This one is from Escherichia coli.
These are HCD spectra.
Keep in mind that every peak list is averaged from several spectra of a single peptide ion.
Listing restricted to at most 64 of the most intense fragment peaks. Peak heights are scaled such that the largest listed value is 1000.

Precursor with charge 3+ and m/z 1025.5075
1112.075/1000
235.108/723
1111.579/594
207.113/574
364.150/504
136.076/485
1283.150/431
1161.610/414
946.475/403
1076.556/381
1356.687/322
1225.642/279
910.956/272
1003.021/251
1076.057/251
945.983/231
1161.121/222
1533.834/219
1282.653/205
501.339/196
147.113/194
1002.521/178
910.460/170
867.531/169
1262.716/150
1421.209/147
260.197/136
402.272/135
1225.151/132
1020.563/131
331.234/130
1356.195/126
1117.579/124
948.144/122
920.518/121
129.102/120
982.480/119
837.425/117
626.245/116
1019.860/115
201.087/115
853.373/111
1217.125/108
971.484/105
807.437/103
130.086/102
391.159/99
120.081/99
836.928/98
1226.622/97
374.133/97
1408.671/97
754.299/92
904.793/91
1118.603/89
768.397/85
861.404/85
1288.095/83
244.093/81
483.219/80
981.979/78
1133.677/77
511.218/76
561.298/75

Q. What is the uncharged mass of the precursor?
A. 3073.501 Da. Working: subtract the proton mass 1.00728 from the m/z, then multiply by 3.

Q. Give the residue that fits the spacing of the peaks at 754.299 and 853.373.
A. The gap equals 99.074 and corresponds to valine (V), which has a residue mass of 99.068.

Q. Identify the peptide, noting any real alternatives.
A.
1) YAEFDQVAFLAFHRFDC(cam)VLEDVAAIK (99%)

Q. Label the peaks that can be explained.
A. y1 (147.113), y2 (260.197), y3 (331.234), y4 (402.272), y5 (501.339), y13++ (768.397), y14++ (836.928), y15++ (910.460), y16++ (945.983), y17++ (1002.521), y18++ (1076.057), y19++ (1111.579), y22++ (1282.653), y23++ (1356.195), b2 (235.108), b3 (364.150), b4 (511.218), b5 (626.245), b6 (754.299), b7 (853.373), y1-H2O (129.102), y1-NH3 (130.086), a2 (207.113), a4 (483.219), AE internal (201.087), DQ internal (244.093), FDQ internal (391.159), Imm-F (120.081), Imm-Y (136.076), y14++ M+1 (837.425), y15++ M+1 (910.956), y16++ M+1 (946.475), y17++ M+1 (1003.021), y18++ M+1 (1076.556), y19++ M+1 (1112.075), y22++ M+1 (1283.150), y23++ M+1 (1356.687)

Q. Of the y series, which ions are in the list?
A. y1, y2, y3, y4, y5, y13, y14, y15, y16, y17, y18, y19, y22 and y23.

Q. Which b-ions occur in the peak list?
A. b2, b3, b4, b5, b6 and b7.

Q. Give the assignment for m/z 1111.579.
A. The annotation at m/z 1111.579 is y19++, which stands for the last 19 residues (AFLAFHRFDCVLEDVAAIK), charge 2+.